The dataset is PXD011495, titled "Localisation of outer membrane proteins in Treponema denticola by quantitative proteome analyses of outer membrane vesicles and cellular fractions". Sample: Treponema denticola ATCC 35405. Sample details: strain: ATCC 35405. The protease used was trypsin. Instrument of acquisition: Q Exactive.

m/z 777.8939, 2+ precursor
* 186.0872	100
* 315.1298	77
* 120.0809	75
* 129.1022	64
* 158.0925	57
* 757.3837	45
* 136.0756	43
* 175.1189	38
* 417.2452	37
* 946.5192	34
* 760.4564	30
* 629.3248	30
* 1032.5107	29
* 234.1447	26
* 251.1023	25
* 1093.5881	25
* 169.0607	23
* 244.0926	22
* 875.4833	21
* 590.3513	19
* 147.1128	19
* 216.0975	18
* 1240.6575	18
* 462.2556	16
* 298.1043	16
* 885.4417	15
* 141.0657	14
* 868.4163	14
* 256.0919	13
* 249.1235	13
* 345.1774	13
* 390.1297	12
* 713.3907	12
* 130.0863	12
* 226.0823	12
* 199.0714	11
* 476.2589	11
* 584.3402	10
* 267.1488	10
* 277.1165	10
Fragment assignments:
120.08 immonium F
129.10 y1-H2O+
130.09 y1-NH3+
147.11 y1+
158.09 a2+
169.06 b2-NH3+
186.09 b2+
234.14 y2+
244.09 int. ADG
249.12 int. EF-CO
277.12 int. EF
298.10 b3-NH3+
315.13 b3+
345.18 y3-H2O+
462.26 y4+
590.35 y5+
760.46 y7+
875.48 y8+
946.52 y9+
1093.59 y10+
1240.66 y11+
Match: NAEFFADGLKVESK
ID confidence: 99%
Modifications: none | Theoretical neutral mass: 1553.7726 Da | Precursor error: +0.4 ppm | Source protein: 40-residue YVTN family beta-propeller (TDE_1227, Q73NC8) | Position in protein: 54-67 | Organism: Treponema denticola | Measured neutral mass: 1553.773 Da | Residues the ladder does not order: N1-A2, G8-L9, V11-E12